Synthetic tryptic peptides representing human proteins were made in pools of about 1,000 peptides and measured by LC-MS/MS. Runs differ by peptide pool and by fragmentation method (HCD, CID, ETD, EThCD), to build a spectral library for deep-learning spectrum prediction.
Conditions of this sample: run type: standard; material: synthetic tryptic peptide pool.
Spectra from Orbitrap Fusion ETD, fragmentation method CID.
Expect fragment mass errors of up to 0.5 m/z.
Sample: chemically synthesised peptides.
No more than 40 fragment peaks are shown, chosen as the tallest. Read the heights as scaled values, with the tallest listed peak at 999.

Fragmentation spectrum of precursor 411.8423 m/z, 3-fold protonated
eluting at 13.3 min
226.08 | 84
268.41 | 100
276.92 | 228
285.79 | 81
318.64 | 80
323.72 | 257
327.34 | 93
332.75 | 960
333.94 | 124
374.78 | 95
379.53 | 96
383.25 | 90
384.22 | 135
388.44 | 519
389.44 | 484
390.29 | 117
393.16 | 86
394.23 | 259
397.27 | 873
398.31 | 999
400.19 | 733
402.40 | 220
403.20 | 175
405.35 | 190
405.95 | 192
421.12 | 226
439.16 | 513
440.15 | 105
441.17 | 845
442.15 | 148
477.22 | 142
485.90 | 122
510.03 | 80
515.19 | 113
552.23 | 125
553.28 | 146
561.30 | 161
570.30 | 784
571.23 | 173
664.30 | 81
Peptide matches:
1) EHGDPQEGLHD (near certain)
Modified residues: none
Molecular formula: C50H72N16O21
Precursor error: -0.6 ppm
Backbone bonds with an ion: 4 of 10
Precursor neutral mass: 1232.505 Da
Specificity: one end was not made by the enzyme
Residues whose order the peaks leave open: E1-D4, P5-Q6, L9-D11
Marked peaks: 384.22 is y3 | 441.17 is y4 | 570.30 is y5 | 285.79 is y5++ | 398.31 is y7++ | 439.16 is b4 | 664.30 is b6 | 332.75 is b6++ | 397.27 is b7++ | 421.12 is b4-H2O | 405.95 is precursor-H2O+++ | 440.15 is b4 13C | 442.15 is y4 13C | 571.23 is y5 13C